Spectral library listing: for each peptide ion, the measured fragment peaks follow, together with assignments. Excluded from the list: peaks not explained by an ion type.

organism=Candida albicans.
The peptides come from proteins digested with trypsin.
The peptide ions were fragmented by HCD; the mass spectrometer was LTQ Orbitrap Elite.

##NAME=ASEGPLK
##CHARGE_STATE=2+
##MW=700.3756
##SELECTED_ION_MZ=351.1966
414.274 / 100 (y4); 129.103 / 99 (y1-H2O); 131.082 / 81 (a2); 630.349 / 79 (y6); 147.114 / 75 (y1)
130.087 / 54 (y1-NH3); 543.317 / 44 (y5); 155.083 / 42 (internal GP); 357.252 / 37 (y3); 102.056 / 36 (E immonium)
159.078 / 33 (b2); 525.305 / 28 (y5-H2O); 266.116 / 25 (internal EGP-H2O); 183.150 / 24 (internal PL-CO); 127.088 / 23 (internal GP-CO)
217.084 / 19 (internal SE); 189.089 / 19 (internal SE-CO); 260.198 / 18 (y2); 268.167 / 14 (internal GPL); 199.072 / 11 (internal SE-H2O)
141.066 / 10 (b2-H2O); 284.126 / 10 (internal EGP); 612.338 / 9 (y6-H2O); 211.145 / 8 (internal PL); 274.104 / 8 (internal SEG)
END
How sure: high, 99%

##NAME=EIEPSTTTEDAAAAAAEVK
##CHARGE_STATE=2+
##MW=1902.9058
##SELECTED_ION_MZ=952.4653
215.140 / 100 (a2); 766.879 / 51 (y16++); 1146.570 / 48 (y12); 1533.757 / 47 (y16 isotope); 243.135 / 46 (b2)
1532.752 / 43 (y16); 1247.621 / 42 (y13); 916.479 / 40 (y10); 102.056 / 38 (a1); 268.131 / 35 (internal PST-H2O)
1045.524 / 34 (y11); 801.453 / 32 (y9); 225.125 / 30 (b2-H2O); 185.093 / 29 (internal PS); 246.183 / 27 (y2)
659.376 / 26 (y7); 517.302 / 26 (y5); 147.114 / 25 (y1); 157.098 / 25 (internal PS-CO); 588.339 / 24 (y6)
446.263 / 23 (y4); 1348.662 / 22 (y14); 730.413 / 22 (y8); 129.103 / 21 (y1-H2O); 167.082 / 16 (internal PS-H2O)
1435.703 / 16 (y15); 286.141 / 15 (internal PST); 372.179 / 14 (b3); 375.227 / 14 (y3); 227.104 / 12 (internal EP)
130.087 / 11 (y1-NH3); 354.168 / 11 (b3-H2O); 343.165 / 10 (internal AAAE); 203.104 / 10 (internal TT); 143.082 / 8 (internal AA)
617.282 / 8 (internal PSTTTE); 387.193 / 8 (internal PSTT); 209.093 / 8 (internal EP-H2O); 272.124 / 8 (internal AAE); 757.878 / 7 (y16-H2O++)
END
How sure: high, 99%

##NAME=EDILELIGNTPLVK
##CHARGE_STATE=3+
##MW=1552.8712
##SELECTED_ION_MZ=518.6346
728.434 / 100 (y7); 456.320 / 74 (y4); 147.114 / 67 (y1); 129.103 / 55 (y1-H2O); 246.183 / 49 (y2)
245.078 / 43 (b2); 358.163 / 41 (b3); 130.087 / 35 (y1-NH3); 102.056 / 35 (a1); 600.293 / 33 (b5)
453.239 / 26 (b4-H2O); 356.221 / 25 (internal ILE); 471.249 / 21 (b4); 671.410 / 18 (y6); 582.274 / 17 (b5-H2O)
310.213 / 16 (internal PLV); 710.428 / 16 (y7-H2O); 340.152 / 15 (b3-H2O); 557.373 / 15 (y5); 841.525 / 14 (y8)
711.411 / 12 (y7-NH3); 273.121 / 11 (internal GNT)
END
How sure: high, 99%

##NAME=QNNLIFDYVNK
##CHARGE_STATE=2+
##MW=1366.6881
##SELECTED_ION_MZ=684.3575
129.103 / 100 (y1-H2O); 120.082 / 79 (F immonium); 147.114 / 78 (y1); 340.127 / 78 (b3-NH3); 136.077 / 76 (Y immonium)
261.158 / 69 (y2); 785.387 / 45 (y6); 130.087 / 35 (y1-NH3); 101.072 / 31 (a1); 226.084 / 31 (b2-NH3)
898.473 / 29 (y7); 523.298 / 25 (y4); 453.213 / 23 (b4-NH3); 225.099 / 22 (b2-H2O); 243.111 / 22 (b2)
244.131 / 19 (y2-NH3); 360.227 / 19 (y3); 426.168 / 18 (internal FDY); 357.151 / 17 (b3); 638.321 / 16 (y5)
END
How sure: high, 99%

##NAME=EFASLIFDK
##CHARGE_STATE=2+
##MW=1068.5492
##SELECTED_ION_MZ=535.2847
120.082 / 100 (F immonium); 129.103 / 54 (y1-H2O); 147.114 / 39 (y1); 249.125 / 32 (a2); 409.211 / 31 (y3)
262.141 / 22 (y2); 130.087 / 20 (y1-NH3); 102.056 / 20 (a1); 522.296 / 16 (y4); 722.414 / 13 (y6)
793.447 / 11 (y7); 259.109 / 8 (b2-H2O); 635.383 / 8 (y5)
END
How sure: high, 99%